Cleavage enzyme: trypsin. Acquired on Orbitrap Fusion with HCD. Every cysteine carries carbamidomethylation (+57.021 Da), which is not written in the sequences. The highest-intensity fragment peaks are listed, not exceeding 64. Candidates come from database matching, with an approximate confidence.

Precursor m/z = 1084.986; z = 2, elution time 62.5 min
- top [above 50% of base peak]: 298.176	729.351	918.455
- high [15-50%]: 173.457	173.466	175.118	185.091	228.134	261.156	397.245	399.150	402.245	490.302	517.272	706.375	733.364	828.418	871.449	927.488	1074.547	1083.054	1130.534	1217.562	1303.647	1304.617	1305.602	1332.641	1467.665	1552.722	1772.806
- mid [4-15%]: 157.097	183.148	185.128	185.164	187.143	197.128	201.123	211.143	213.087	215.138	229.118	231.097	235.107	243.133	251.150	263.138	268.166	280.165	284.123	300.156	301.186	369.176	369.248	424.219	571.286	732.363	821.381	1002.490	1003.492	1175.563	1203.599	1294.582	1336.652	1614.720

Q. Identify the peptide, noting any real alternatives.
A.
1. TEADAEGYEEFVVPDDIGGR	high

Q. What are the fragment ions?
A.
y1	175.118
b2-H2O	213.087
internal IGG	228.134
b2	231.097
b3-H2O	284.123
b4-H2O	399.150
y4	402.245
y5	517.272
y7	729.351
y8	828.418
y9	927.488
y10	1074.547
y11	1203.599
y12	1332.641
y14	1552.722